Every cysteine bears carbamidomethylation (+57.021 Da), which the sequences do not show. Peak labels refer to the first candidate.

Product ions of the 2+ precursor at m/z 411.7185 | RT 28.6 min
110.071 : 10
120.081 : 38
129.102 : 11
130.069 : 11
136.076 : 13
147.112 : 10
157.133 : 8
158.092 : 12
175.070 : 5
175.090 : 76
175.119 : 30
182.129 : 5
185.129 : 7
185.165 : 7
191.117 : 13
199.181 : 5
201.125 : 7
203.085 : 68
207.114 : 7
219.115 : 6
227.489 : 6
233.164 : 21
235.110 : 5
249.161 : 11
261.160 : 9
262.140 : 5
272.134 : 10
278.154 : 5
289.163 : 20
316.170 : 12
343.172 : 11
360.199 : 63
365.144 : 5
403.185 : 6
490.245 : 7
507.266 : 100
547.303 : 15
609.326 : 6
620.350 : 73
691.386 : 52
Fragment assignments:
  507.266 y5
  175.090 a2
  620.350 y6
  203.085 b2
  360.199 y4
  691.386 y7
  120.081 F immonium
  175.119 y1
  233.164 internal LF-CO
  289.163 y3
  316.170 b3
  158.092 y1-NH3
  343.172 y4-NH3
  272.134 y3-NH3
  261.160 internal LF
  157.133 internal AL-CO
  490.245 y5-NH3
  185.129 internal AL
Match: MALFAGGR
Certainty: 0.99
Lower-ranked matches: none close
Formula: C36H59N11O9S
Monoisotopic mass: 821.4218 Da
Explained intensity: 78%
Cleavages seen: 6 of 7
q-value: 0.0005
Taxon: Bos taurus
Measured neutral mass: 821.422 Da
Order not fixed by the main ion series: none

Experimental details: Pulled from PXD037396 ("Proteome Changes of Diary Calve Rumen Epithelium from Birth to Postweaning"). The specimen is from Bos taurus. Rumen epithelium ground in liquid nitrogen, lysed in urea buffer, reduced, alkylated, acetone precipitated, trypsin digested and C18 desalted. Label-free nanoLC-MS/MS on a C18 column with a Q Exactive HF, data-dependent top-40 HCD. Sample conditions: strain: Holstein; material: rumen epithelium. Digestion protease: trypsin. The fragmentation method was HCD, and the measurements were made on Q Exactive HF.